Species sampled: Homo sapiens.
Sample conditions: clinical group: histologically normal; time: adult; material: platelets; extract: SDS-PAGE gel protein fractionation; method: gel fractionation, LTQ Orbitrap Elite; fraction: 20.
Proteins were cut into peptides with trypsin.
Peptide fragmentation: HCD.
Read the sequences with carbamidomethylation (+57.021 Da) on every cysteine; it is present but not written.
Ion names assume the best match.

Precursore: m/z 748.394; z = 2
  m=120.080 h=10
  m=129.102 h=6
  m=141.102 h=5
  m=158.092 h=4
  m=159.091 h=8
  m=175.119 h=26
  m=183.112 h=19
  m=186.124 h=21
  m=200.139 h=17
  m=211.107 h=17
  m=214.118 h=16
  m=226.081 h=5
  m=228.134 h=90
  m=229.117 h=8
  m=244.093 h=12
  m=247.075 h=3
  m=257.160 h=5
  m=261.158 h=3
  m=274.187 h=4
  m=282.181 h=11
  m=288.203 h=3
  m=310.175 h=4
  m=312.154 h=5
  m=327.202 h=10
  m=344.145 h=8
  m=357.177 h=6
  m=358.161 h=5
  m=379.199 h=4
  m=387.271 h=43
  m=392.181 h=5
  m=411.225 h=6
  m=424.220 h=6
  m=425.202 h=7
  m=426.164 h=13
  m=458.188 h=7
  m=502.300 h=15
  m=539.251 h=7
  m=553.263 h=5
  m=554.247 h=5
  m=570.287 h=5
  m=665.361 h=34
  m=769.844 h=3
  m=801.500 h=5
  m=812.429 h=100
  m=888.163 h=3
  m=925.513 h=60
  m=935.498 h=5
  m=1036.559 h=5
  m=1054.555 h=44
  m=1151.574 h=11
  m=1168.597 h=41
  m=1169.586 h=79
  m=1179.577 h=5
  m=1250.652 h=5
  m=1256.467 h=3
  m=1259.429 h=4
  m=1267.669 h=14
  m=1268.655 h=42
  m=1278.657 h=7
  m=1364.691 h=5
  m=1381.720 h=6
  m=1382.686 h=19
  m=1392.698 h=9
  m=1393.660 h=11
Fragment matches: 175.119 y1 | 274.187 y2 | 387.271 y3 | 502.300 y4 | 665.361 y5 | 812.429 y6 | 925.513 y7 | 1054.555 y8 | 1169.586 y9 | 1268.655 y10 | 1382.686 y11 | 228.134 b2 | 327.202 b3 | 158.092 y1-NH3 | 257.160 y2-NH3 | 1151.574 y9-H2O | 1250.652 y10-H2O | 1364.691 y11-H2O | 211.107 b2-NH3 | 310.175 b3-NH3 | 424.220 b4-H2O | 425.202 b4-NH3 | 553.263 b5-H2O | 554.247 b5-NH3 | 200.139 a2 | 186.124 internal NV-CO | 214.118 internal NV | 229.117 internal DL | 261.158 internal IF | 344.145 internal VN(+0.98)E | 358.161 internal N(+0.98)EI | 392.181 internal YDL | 426.164 internal FYD | 458.188 internal NVN(+0.98)E | 539.251 internal IFYD | 120.080 F immonium
Match: INVN(+0.98)EIFYDLVR
Probability correct: 95%
Monoisotopic mass: 1494.7718 Da
Share of listed intensity explained: 78%
Stretches of unproven order: none